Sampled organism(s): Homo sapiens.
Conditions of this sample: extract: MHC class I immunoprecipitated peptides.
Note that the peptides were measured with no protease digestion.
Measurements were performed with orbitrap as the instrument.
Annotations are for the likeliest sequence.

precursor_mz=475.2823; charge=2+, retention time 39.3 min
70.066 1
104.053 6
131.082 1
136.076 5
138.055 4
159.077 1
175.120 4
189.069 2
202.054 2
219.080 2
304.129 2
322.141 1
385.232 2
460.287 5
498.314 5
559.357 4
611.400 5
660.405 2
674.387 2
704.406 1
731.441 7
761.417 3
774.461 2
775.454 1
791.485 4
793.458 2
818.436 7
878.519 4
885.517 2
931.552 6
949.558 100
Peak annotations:
mz,ion
175.120,y1 +R
791.485,y6
878.519,y7 +S
159.077,b2 +AS
322.141,b3 +Y
704.406,b6 +LIR
775.454,b7 +A
385.232,y3-NH3
498.314,y4-NH3
611.400,y5-NH3
774.461,y6-NH3
304.129,b3-H2O
131.082,a2
949.558,parent
136.076,immonium Y
Sequence: ASYLIRAR, probability 0.99
Molecular formula: C42H72N14O11
Calculated mass: 948.5505 Da
Precursor error: -0.5 ppm
Protein: 5,6-dihydroxyindole-2-carboxylic acid oxidase (TYRP1, P17643)
Residues: 497-504
Taxon: Homo sapiens
Neutral mass: 948.550 Da
Likely co-fragmented peptide: MGSDVSVVR [z=2] - b2 189.069, y4 460.287, y5 559.357, y6 674.387, y7 761.417, y8 818.436